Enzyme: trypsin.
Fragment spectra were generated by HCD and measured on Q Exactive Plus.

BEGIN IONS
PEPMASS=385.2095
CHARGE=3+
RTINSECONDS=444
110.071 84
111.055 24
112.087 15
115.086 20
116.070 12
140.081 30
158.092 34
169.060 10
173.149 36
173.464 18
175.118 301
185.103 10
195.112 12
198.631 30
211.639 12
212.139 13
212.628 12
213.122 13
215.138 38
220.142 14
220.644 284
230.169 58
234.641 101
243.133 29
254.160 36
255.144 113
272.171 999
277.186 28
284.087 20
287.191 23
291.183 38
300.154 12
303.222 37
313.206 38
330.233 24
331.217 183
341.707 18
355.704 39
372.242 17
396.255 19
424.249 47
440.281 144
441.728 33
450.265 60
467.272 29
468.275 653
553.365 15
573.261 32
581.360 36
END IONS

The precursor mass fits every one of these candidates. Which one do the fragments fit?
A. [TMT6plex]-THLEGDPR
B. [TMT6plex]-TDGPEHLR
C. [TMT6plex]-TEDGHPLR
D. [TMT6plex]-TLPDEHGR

Answer: A, [TMT6plex]-THLEGDPR.

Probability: 99%
Identified fragments:
mz,ion
110.071,Imm-H
112.087,Imm-R-NH3
158.092,y1-NH3
175.118,y1
215.138,internal LE-CO
230.169,cleaved tag
234.641,b2(2+)
243.133,internal LE
254.160,y2-H2O
255.144,y2-NH3
272.171,y2
291.183,b3(2+)
300.154,internal LEG
303.222,a1
331.217,b1
355.704,b4(2+)
440.281,a2
441.728,b6(2+)
450.265,b2-H2O
468.275,b2
553.365,a3
573.261,y5
581.360,b3